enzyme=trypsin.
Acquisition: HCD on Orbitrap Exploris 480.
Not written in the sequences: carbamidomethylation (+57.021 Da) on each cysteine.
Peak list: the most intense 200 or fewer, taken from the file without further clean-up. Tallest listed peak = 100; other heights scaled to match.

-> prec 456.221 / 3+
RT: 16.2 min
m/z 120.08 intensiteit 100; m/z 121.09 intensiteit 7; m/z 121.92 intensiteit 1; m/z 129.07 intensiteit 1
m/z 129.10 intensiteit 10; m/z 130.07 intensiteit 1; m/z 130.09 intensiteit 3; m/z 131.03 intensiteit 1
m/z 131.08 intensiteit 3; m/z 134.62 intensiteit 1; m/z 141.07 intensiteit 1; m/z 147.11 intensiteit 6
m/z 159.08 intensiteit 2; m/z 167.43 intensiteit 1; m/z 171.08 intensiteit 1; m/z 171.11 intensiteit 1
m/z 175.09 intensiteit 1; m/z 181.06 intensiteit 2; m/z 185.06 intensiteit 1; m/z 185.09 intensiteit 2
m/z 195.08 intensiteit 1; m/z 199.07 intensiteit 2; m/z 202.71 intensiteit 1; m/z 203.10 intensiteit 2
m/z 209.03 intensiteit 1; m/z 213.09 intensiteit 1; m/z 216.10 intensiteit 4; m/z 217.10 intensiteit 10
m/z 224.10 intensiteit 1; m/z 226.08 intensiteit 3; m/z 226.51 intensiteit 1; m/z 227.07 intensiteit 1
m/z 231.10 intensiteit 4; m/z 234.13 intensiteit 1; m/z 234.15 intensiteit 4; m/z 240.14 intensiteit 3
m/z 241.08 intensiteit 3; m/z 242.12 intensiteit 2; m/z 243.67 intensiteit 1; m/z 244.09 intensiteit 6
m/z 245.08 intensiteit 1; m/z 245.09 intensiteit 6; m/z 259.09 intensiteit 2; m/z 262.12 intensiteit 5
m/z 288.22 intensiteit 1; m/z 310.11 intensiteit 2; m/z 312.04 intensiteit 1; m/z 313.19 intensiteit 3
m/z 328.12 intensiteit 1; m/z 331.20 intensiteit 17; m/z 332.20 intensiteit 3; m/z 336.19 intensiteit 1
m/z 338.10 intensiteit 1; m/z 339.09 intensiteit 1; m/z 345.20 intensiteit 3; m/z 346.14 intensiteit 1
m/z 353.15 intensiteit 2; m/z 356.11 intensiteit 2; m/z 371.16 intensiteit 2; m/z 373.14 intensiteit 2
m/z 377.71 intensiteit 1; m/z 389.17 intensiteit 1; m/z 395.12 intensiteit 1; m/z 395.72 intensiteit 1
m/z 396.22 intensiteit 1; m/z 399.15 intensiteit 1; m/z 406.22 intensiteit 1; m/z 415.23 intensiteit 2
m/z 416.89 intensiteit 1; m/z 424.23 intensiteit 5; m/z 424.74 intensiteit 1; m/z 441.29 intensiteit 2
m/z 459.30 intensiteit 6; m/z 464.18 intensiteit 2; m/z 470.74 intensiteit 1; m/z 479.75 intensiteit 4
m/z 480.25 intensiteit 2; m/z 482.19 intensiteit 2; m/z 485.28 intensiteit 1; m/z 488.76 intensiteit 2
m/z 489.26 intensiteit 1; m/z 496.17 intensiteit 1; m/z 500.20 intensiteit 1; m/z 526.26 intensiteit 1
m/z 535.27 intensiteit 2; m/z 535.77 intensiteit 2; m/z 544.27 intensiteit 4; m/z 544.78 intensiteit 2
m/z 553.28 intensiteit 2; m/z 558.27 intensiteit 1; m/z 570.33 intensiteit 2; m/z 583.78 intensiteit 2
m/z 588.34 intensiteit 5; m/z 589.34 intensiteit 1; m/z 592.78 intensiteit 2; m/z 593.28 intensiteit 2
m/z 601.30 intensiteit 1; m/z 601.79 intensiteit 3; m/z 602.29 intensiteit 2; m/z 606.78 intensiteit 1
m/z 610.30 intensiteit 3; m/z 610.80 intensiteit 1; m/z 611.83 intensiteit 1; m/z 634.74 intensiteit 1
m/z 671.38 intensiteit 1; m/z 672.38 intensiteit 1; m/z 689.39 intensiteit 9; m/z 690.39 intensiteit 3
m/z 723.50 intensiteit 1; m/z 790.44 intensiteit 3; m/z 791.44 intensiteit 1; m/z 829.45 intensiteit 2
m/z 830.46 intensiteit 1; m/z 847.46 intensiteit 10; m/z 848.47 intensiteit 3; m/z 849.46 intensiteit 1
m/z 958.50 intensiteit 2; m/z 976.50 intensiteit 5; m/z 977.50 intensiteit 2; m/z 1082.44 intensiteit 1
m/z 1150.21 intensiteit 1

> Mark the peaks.
120.08  immonium F
121.09  immonium F iso1
129.10  y1-H2O
130.09  y1-NH3
131.08  int. GT-CO
141.07  int. GT-H2O
147.11  y1
159.08  int. GT
185.09  int. PS
203.10  int. TT
213.09  int. TE-H2O
216.10  int. NE-CO
226.08  int. NE-H2O
231.10  int. TE
234.13  a2
234.15  y2
241.08  int. EE-H2O
244.09  int. NE
245.09  b2-NH3
259.09  int. EE
262.12  b2
313.19  y3-H2O
331.20  y3
332.20  y3 iso1
336.19  y6-H2O++
345.20  y6++
373.14  int. NEE
389.17  int. EGTT
395.72  y7++
396.22  y7++ iso1
415.23  y8-H2O++
424.23  y8++
424.74  y8++ iso1
441.29  y4-H2O
459.30  y4
479.75  y9-H2O++
480.25  y9-H2O++ iso1
488.76  y9++
489.26  y9++ iso1
544.27  y10-H2O++
544.78  y10-H2O++ iso1
553.28  y10++
570.33  y5-H2O
588.34  y5
589.34  y5 iso1
601.30  y11-H2O++
601.79  y11-NH3++
602.29  y11-NH3++ iso1
610.30  y11++
610.80  y11++ iso1
671.38  y6-H2O
689.39  y6
690.39  y6 iso1
790.44  y7
791.44  y7 iso1
829.45  y8-H2O
830.46  y8-H2O iso1
847.46  y8
848.47  y8 iso1
958.50  y9-H2O
976.50  y9
977.50  y9 iso1

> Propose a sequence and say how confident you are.
1. FNEEGTTEKPSK, 0.99

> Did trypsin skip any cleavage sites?
No site was missed.